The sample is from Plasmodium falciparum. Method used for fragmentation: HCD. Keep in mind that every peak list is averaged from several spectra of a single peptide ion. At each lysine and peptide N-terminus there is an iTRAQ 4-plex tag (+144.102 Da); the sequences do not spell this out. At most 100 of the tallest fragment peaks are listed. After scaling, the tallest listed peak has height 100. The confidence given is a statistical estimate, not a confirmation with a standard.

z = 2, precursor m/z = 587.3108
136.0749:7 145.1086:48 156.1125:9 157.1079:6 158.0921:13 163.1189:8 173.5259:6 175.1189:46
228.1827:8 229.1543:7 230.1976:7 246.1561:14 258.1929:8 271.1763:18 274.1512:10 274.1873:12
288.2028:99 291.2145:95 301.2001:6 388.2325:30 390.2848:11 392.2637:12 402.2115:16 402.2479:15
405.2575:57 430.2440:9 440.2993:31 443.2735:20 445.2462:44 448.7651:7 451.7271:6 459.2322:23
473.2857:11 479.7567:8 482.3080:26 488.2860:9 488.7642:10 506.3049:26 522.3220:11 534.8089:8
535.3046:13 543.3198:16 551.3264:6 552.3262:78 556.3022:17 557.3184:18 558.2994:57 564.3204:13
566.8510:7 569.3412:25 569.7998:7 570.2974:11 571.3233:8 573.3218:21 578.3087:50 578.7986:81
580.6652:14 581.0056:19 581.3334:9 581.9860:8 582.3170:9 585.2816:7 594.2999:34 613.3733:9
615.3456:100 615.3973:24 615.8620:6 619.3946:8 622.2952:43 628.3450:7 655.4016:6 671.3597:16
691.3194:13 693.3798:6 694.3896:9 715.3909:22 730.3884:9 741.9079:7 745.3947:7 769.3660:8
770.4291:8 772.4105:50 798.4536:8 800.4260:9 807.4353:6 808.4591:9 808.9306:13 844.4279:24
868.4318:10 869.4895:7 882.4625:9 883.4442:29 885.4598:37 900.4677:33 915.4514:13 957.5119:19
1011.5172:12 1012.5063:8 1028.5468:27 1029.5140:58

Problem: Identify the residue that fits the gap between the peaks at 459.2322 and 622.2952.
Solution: The distance between the peaks is 163.0630, which fits the residue mass of tyrosine (Y), 163.0633.

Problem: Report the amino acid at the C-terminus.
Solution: K, lysine.

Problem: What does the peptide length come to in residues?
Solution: Its length is 7 residues.

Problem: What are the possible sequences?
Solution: EQGYFNK
Match probability: 99%
Could also be: nothing close

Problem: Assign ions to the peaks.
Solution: 136.0749: imm(Y), 145.1086: cleaved tag, 246.1561: a(1), 274.1512: b(1), 274.1873: y(1)-NH3, 291.2145: y(1), 388.2325: y(2)-NH3, 402.2115: b(2), 405.2575: y(2), 459.2322: b(3), 535.3046: y(3)-NH3, 552.3262: y(3), 578.3087: prec-H2O 2+, 578.7986: prec-NH3 2+, 594.2999: a(4), 622.2952: b(4), 715.3909: y(4), 769.3660: b(5), 772.4105: y(5), 883.4442: y(6)-NH3, 900.4677: y(6)

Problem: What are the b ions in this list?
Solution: b1, b2, b3, b4 and b5.